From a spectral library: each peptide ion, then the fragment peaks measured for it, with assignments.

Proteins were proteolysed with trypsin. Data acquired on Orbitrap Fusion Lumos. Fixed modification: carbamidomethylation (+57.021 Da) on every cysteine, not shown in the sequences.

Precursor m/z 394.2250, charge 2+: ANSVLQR
{101.070, 13} "imm Q" / {110.071, 41} / {112.087, 12} "imm R-NH3" / {115.086, 15} / {120.071, 15} / {120.081, 300} / {129.102, 290} / {130.086, 378} / {136.075, 15} / {141.066, 102} /
{141.102, 24} / {143.118, 51} / {147.113, 999} / {158.092, 47} "a2" / {159.113, 34} / {169.060, 93} "b2-NH3" / {175.119, 166} "y1" / {178.212, 16} / {184.071, 12} / {186.087, 97} "b2" /
{187.107, 21} / {188.138, 11} / {214.119, 12} / {219.149, 538} / {220.152, 935} / {222.655, 24} / {225.100, 14} / {228.098, 17} / {228.170, 30} / {229.173, 33} /
{238.082, 31} / {242.111, 12} / {242.150, 35} / {246.181, 194} / {247.144, 95} / {247.184, 242} / {248.147, 219} / {255.108, 68} "b3-H2O" / {286.151, 65} "y2-NH3" / {295.184, 30} /
{303.178, 82} "y2" / {309.157, 62} / {327.163, 85} / {332.191, 22} / {340.124, 13} / {343.172, 28} / {359.215, 25} / {381.226, 17} / {382.208, 14} / {389.219, 15} /
{399.235, 41} "y3-NH3" / {414.242, 13} / {416.261, 437} "y3" / {442.240, 26} / {488.289, 24} / {513.787, 12} / {515.329, 115} "y4" / {545.300, 24} / {585.333, 19} "y5-NH3" / {602.360, 336} "y5" /
{612.345, 21} / {627.355, 11} / {699.378, 27} "y6-NH3" / {716.402, 27} "y6"
Est. probability: 99%

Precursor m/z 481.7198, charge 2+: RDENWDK
{129.102, 329} "y1-H2O" / {130.065, 280} / {130.086, 305} "y1-NH3" / {140.071, 46} / {147.113, 337} "y1" / {159.091, 340} "imm W" / {175.071, 48} / {175.119, 82} / {185.056, 42} / {185.091, 41} /
{209.091, 29} / {213.087, 41} / {226.118, 81} / {240.098, 30} / {242.076, 32} / {244.129, 45} "y2-H2O" / {245.113, 37} "y2-NH3" / {255.111, 32} "b2-NH3" / {255.141, 37} / {262.139, 250} "y2" /
{272.134, 110} "b2" / {272.170, 29} / {285.087, 35} / {288.037, 49} / {288.202, 29} / {343.209, 66} / {373.182, 33} "a3" / {401.178, 167} "b3" / {402.246, 58} / {418.204, 33} /
{448.218, 40} "y3" / {472.250, 37} / {472.710, 58} "precursor-H2O++" / {473.196, 66} / {487.224, 77} "a4" / {498.193, 81} "b4-NH3" / {503.293, 29} / {515.219, 609} "b4" / {531.288, 62} / {543.288, 53} /
{544.292, 85} / {615.331, 71} / {618.322, 29} / {638.260, 30} / {645.329, 52} / {656.277, 181} / {670.241, 67} / {673.304, 576} "a5" / {684.271, 88} "b5-NH3" / {687.268, 204} /
{701.300, 197} "b5" / {718.335, 33} / {727.316, 40} / {732.361, 129} / {744.341, 145} / {747.363, 47} / {759.380, 92} / {799.300, 167} "b6-NH3" / {806.330, 30} "y6" / {816.325, 793} "b6" /
{833.357, 39} / {834.337, 123} / {927.398, 34} / {962.429, 999} "precursor"
Est. probability: 99%

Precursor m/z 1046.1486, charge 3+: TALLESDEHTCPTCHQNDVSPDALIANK
{110.071, 253} "imm H" / {129.102, 413} "y1-H2O" / {130.086, 102} "y1-NH3" / {145.097, 399} "a2" / {147.113, 220} "y1" / {173.092, 819} "b2" / {185.129, 101} "int(AL)" / {199.180, 154} "int(LL-CO)" / {213.087, 160} "int(PD)" / {226.119, 215} /
{227.174, 90} "int(LL)" / {241.154, 175} / {244.129, 179} "y2-NH3" / {261.155, 534} "y2" / {284.123, 261} "int(PDA)" / {286.175, 999} "b3" / {297.155, 90} / {315.165, 91} "y3-NH3" / {332.192, 655} "y3" / {371.156, 119} "int(SPDA)" /
{397.209, 255} "int(PDAL)" / {399.259, 107} "b4" / {445.276, 365} "y4" / {484.237, 151} / {510.292, 149} "b5-H2O" / {558.358, 115} "y5" / {570.215, 79} / {629.399, 191} "y6" / {841.478, 317} "y8" / {853.323, 126} /
{928.512, 283} "y9" / {972.373, 80} / {996.472, 127} "b9" / {1022.395, 92} / {1027.584, 110} "y10" / {1053.446, 117} / {1082.413, 74} / {1097.517, 108} "b10" / {1104.976, 142} "b19++" / {1139.486, 170} "b20-H2O++" /
{1239.524, 113} "b11-H2O" / {1251.480, 83} / {1256.637, 78} "y12" / {1257.539, 208} "b11" / {1281.516, 76} "b23-NH3++" / {1290.031, 235} "b23++" / {1346.563, 95} "b24++" / {1880.758, 143} "b16" / {1980.745, 85} / {1992.779, 164} /
{2010.787, 125} / {2051.766, 77} / {2091.821, 262} "b18-H2O" / {2109.846, 578} "b18" / {2123.863, 102} / {2180.867, 120} / {2259.916, 89} / {2278.937, 404} "b20-NH3" / {2292.933, 128} / {2295.961, 322} "b20" /
{2389.968, 111} / {2406.992, 221} / {2489.990, 115} "b22-H2O" / {2508.042, 404} "b22"
Est. probability: 99%

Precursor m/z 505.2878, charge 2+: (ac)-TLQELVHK
{101.070, 95} "imm Q" / {110.071, 188} "imm H" / {115.086, 35} / {116.070, 101} "a1" / {120.080, 87} / {129.102, 170} "y1-H2O" / {130.086, 132} "y1-NH3" / {131.117, 159} / {144.065, 131} "b1" / {147.113, 218} "y1" /
{156.076, 96} / {187.144, 51} / {211.145, 97} / {225.123, 83} / {229.118, 53} / {230.095, 102} / {237.135, 91} "int(VH)" / {239.139, 535} "b2-H2O" / {242.149, 322} "int(LQ)" / {258.090, 125} /
{266.161, 315} "y2-H2O" / {274.175, 78} / {284.171, 839} "y2" / {317.089, 39} / {350.218, 48} "int(LVH)" / {354.165, 45} / {355.207, 50} / {359.204, 48} / {367.199, 59} "b3-H2O" / {368.211, 109} "y6-H2O++" /
{371.192, 128} "int(LQE)" / {377.217, 127} "y6++" / {383.241, 230} "y3" / {385.211, 66} "b3" / {407.234, 79} / {408.119, 124} / {470.260, 38} "int(QELV)" / {474.272, 41} / {474.765, 40} / {479.258, 86} "int(ELVH)" /
{488.141, 58} / {496.328, 214} "y4" / {497.269, 50} / {514.249, 197} "b4" / {562.301, 41} / {590.294, 37} / {607.351, 211} "y5-H2O" / {608.308, 37} / {625.366, 882} "y5" / {627.333, 64} "b5" /
{717.408, 45} / {718.391, 68} / {720.400, 37} / {735.414, 131} "y6-H2O" / {736.399, 999} "y6-NH3" / {753.426, 548} "y6" / {754.416, 155} / {796.355, 80} / {831.473, 337} / {849.486, 48} "y7-NH3" /
{853.396, 41} / {866.508, 678} "y7" / {879.393, 114} / {897.403, 75}
Est. probability: 99%

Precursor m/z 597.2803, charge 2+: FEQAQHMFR
{101.071, 220} "imm Q" / {102.055, 89} "imm E" / {110.071, 54} "imm H" / {120.081, 659} "imm F" / {129.102, 117} / {143.117, 76} / {175.119, 213} "y1" / {186.091, 74} / {200.103, 64} "int(QA)" / {213.087, 44} /
{215.138, 335} / {240.098, 75} / {243.133, 244} / {249.123, 521} "a2" / {272.171, 297} / {277.118, 277} "b2" / {282.108, 41} / {295.646, 38} "y4++" / {300.154, 242} / {311.135, 57} /
{322.186, 209} "y2" / {337.159, 37} "int(AQH)" / {350.669, 38} / {371.228, 83} / {395.193, 41} "y6++" / {405.176, 204} "b3" / {419.198, 50} / {437.202, 58} / {439.165, 35} / {448.192, 50} /
{450.217, 175} / {453.226, 267} "y3" / {454.217, 54} / {476.214, 69} "b4" / {573.265, 48} "y4-NH3" / {579.770, 48} / {583.291, 180} / {590.286, 604} "y4" / {624.250, 36} / {680.300, 50} /
{681.273, 180} / {698.320, 321} / {701.320, 63} "y5-NH3" / {718.343, 507} "y5" / {732.367, 53} / {772.361, 76} "y6-NH3" / {789.381, 866} "y6" / {796.297, 243} / {797.388, 36} / {854.409, 377} /
{872.391, 57} / {883.387, 112} / {899.421, 44} / {900.415, 653} "y7-NH3" / {901.407, 73} / {907.404, 73} / {917.440, 999} "y7" / {952.385, 193} / {983.446, 48} / {1011.445, 142} /
{1028.470, 309} "y8-H2O" / {1046.482, 301} "y8" / {1063.420, 36} / {1176.522, 106}
Est. probability: 99%

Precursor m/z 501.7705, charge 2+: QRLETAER
{102.055, 12} "imm E" / {110.071, 11} / {112.086, 11} "imm R-NH3" / {129.102, 93} / {136.075, 10} / {158.092, 17} "y1-NH3" / {175.119, 106} "y1" / {178.192, 12} / {187.144, 23} / {246.157, 12} /
{251.115, 15} / {268.140, 16} "b2-NH3" / {269.124, 14} / {285.167, 10} "b2" / {304.161, 12} "y2" / {375.200, 19} "y3" / {476.243, 37} "y4" / {484.253, 37} / {492.765, 97} "precursor-H2O++" / {493.260, 93} "precursor-NH3++" /
{493.754, 27} / {527.294, 10} "b4" / {605.292, 15} "y5" / {628.340, 15} "b5" / {658.313, 37} / {659.317, 65} / {699.371, 32} "b6" / {718.371, 49} "y6" / {775.396, 11} / {787.411, 12} /
{800.423, 19} "a7" / {803.407, 15} / {828.419, 60} "b7" / {846.407, 15} / {873.445, 25} / {1002.530, 999} "precursor"
Est. probability: 99%